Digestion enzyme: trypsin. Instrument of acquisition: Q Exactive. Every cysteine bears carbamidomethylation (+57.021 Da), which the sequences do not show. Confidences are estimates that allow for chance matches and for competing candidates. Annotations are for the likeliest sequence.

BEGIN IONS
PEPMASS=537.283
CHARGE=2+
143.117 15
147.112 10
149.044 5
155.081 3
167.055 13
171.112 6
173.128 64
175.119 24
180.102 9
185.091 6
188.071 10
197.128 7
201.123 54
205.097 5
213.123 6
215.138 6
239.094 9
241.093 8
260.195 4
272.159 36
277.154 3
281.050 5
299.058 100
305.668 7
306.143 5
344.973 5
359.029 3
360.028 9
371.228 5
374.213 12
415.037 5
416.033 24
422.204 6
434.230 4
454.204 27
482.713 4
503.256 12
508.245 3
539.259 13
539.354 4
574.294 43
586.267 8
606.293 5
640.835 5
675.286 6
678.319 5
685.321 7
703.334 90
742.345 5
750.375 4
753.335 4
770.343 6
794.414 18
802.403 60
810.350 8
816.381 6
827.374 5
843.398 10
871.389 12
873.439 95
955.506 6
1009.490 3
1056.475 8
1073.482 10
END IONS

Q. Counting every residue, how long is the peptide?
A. Number of residues: 10.

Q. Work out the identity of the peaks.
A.
| m/z | ion |
|---|---|
| 143.117 | int(AV-CO) |
| 171.112 | int(AV) |
| 173.128 | a(2) |
| 175.119 | y(1) |
| 201.123 | b(2) |
| 272.159 | b(3) |
| 371.228 | b(4) |
| 374.213 | y(3) |
| 503.256 | y(4) |
| 574.294 | y(5) |
| 685.321 | y(6)-H2O |
| 703.334 | y(6) |
| 802.403 | y(7) |
| 873.439 | y(8) |

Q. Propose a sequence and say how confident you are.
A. SLAVEAEAQR
Probability: 0.99